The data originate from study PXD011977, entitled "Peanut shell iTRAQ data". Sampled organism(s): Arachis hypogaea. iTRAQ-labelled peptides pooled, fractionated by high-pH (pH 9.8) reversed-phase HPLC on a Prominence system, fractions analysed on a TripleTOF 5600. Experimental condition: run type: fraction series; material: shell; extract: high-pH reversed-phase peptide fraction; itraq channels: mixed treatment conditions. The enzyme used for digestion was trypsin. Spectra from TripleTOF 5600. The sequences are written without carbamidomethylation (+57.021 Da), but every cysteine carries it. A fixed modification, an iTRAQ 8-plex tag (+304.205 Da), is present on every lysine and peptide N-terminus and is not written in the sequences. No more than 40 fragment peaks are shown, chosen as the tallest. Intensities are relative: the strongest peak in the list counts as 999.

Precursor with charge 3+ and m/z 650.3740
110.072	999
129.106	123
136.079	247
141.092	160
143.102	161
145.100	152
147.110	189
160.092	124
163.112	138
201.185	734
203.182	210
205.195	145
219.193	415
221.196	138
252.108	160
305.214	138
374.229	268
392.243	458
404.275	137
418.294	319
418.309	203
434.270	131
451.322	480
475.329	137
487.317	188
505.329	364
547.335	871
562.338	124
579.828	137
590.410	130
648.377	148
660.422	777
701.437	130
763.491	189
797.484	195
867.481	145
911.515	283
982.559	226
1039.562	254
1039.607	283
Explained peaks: {"y_1 +K": 451.322, "y_4 +LAQ": 763.491, "b_1 +L": 418.294, "b_2 +E": 547.335, "b_3 +L": 660.422, "b_4 +H": 797.484, "b_5 +N": 911.515, "b_6 +A": 982.559, "int(HN)": 252.108, "imm(H)": 110.072}
Candidates, best first:
1. LELHNAGFLAQK [0.99]
Mods: only the fixed ones
Formula: C75[13C]14H145N23[15N]2O23
Matched intensity: 42%
Cleavages seen: 8 of 11
Neutral mass: 1948.100 Da